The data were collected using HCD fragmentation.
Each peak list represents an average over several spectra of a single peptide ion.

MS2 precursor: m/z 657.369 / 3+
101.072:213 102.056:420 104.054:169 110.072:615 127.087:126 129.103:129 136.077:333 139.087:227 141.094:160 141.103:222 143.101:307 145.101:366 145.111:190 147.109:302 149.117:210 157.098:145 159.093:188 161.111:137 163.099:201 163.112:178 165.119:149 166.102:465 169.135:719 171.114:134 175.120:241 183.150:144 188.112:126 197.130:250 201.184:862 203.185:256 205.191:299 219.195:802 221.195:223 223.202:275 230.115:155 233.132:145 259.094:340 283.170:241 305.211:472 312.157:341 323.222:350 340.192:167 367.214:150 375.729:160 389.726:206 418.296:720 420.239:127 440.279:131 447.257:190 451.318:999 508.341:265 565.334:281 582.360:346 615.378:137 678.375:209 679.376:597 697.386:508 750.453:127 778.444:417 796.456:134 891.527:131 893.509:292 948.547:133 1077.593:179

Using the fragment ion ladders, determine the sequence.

Precursor m/z 657.369, charge 3+, neutral mass 1969.085 Da.

The y series goes from the C-terminus, and its starting value is water plus a proton (19.018):
y1 451.318: +432.300 = K(+304.21)
y2 582.360: +131.042 = M
y3 697.386: +115.026 = D
y4 796.456: +99.070 = V
y5 893.509: +97.053 = P
Taking the last y ion from MH+ leaves 1076.58 = an open gap

b ions: N-terminus first, starting mass one proton (1.007):
b1 418.296: +417.289 = L/I with the terminal +304.21
b2 565.334: +147.038 = M(+15.99)
b3 679.376: +114.042 = N
b4 778.444: +99.068 = V
b5 891.527: +113.083 = L/I
b6 948.547: +57.020 = G
b7 1077.593: +129.046 = E

For the matched peptide, [iTRAQ8plex]-IM[Oxidation]NVLGEPVDMK[iTRAQ8plex], the calculated mass is 1969.084 Da. The masses do not tell L from I, so that choice is not read from the ladders.

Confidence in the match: confident, 99%
Fragment ions: [(102.056, "imm(E)"), (104.054, "imm(M)"), (283.170, "y2-NH3++"), (305.211, "intact tag"), (312.157, "int(PVD)"), (340.192, "y3-H2O++"), (389.726, "y4-H2O++"), (418.296, "b1"), (447.257, "y5++"), (451.318, "y1"), (565.334, "b2"), (582.360, "y2"), (615.378, "b3-CH4SO"), (679.376, "b3"), (697.386, "y3"), (750.453, "a4"), (778.444, "b4"), (796.456, "y4"), (891.527, "b5"), (893.509, "y5"), (948.547, "b6"), (1077.593, "b7")]